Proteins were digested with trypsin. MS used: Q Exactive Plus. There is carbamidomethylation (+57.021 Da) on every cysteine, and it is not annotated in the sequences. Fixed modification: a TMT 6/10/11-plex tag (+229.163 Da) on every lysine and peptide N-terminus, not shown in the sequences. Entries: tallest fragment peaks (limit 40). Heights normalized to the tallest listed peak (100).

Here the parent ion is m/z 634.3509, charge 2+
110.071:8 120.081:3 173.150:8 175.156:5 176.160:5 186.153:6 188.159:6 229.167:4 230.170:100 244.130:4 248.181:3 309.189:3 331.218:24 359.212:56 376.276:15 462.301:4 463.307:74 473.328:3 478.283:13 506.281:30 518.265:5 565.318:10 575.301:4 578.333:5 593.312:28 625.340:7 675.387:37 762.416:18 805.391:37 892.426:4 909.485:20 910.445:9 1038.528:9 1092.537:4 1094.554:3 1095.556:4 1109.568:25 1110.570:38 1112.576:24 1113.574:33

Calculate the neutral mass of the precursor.
It is 1266.687 Da, since (m/z − 1.00728) × 2 gives that value.

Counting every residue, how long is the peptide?
7 residues.

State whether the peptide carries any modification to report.
No, there is none to report.

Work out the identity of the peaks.
y1 +K = 376.276 | y2 +S = 463.307 | y3 +D = 578.333 | y4 +P = 675.387 | y5 +S = 762.416 | y6 +F = 909.485 | b1 +E = 359.212 | b2 +F = 506.281 | b3 +S = 593.312 | b5 +PD = 805.391 | b6 +S = 892.426 | b3-H2O = 575.301 | a1 = 331.218 | a2 = 478.283 | a3 = 565.318 | prec-H2O^2 = 625.340 | immonium F = 120.081 | tag ion = 230.170

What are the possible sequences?
EFSPDSK
Confidence: 99%

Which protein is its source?
Latherin (LATH, P82615), residues 96 to 102 (shared; other genes: 2).

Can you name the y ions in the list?
y1, y2, y3, y4, y5 and y6.

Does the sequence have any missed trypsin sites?
No site was missed.

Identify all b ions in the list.
b1, b2, b3, b5 and b6.